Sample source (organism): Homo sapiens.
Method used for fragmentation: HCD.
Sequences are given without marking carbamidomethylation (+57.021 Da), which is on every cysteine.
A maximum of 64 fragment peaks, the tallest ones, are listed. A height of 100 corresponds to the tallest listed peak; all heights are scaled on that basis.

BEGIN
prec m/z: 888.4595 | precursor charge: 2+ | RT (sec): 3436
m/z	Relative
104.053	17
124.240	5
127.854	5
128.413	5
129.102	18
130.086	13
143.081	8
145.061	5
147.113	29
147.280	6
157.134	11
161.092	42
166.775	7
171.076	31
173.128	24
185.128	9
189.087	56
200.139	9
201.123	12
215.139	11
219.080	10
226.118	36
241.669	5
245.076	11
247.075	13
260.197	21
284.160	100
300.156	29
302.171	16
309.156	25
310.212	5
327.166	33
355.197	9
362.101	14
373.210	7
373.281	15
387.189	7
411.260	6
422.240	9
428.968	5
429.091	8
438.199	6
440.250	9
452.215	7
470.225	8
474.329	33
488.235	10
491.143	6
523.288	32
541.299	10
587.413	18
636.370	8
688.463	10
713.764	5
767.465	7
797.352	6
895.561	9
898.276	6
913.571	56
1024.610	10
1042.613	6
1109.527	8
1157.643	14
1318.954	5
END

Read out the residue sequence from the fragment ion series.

The precursor ion (m/z 888.4595, charge 2+) has a neutral mass of 1774.904 Da.

The y series goes from the C-terminus, and its starting value is water plus a proton (19.018):
y1 147.113: +128.095 = K
y2 260.197: +113.084 = L/I
y3 373.281: +113.084 = L/I
y4 474.329: +101.048 = T
y5 587.413: +113.084 = L/I
y6 688.463: +101.050 = T
y8 913.571: +225.108 = a gap (could be P + Q, in either order)
y9 1042.613: +129.042 = E
y10 1157.643: +115.030 = D
What remains between the final y ion and the whole peptide (MH+)? 618.27 = a gap (residues unknown)

The b series goes from the N-terminus, and its starting value is a proton (1.007):
b2 189.087: +188.080 = a gap (could be G + M, or S + T, in either order)
b3 302.171: +113.084 = L/I
b4 373.210: +71.039 = A
b5 488.235: +115.025 = D

The complement of y 1157.643 lies 131.04 from b 488.235: M

Sequence with mass gaps: (188.080 Da)LADMDE(225.108 Da)TLTLLK. Leu and Ile weigh the same, so both are written L.

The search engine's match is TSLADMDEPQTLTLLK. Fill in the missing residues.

TS accounts for the 188.080 gap (calc. 188.080).
PQ accounts for the 225.108 gap (calc. 225.111).
The whole peptide comes to 1774.902 Da, against 1774.904 measured.

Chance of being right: 0.99
Fragment matches:
104.053 Imm-M
129.102 y_1-H2O
130.086 y_1-NH3
147.113 y_1
157.134 internal LA-CO
161.092 a_2
171.076 b_2-H2O
173.128 internal SL-CO
185.128 internal LA
189.087 b_2
201.123 internal SL
215.139 internal TL
219.080 internal DM-CO
226.118 internal PQ
245.076 internal DE
247.075 internal DM
260.197 y_2
284.160 b_3-H2O
300.156 internal LAD
302.171 b_3
309.156 internal PQT-H2O
327.166 internal PQT
355.197 b_4-H2O
362.101 internal DMD
373.210 b_4
373.281 y_3
387.189 internal SLAD
440.250 internal PQTL
470.225 b_5-H2O
474.329 y_4
488.235 b_5
491.143 internal DMDE
541.299 internal PQTLT
587.413 y_5
688.463 y_6
895.561 y_8-H2O
913.571 y_8
1024.610 y_9-H2O
1042.613 y_9
1157.643 y_10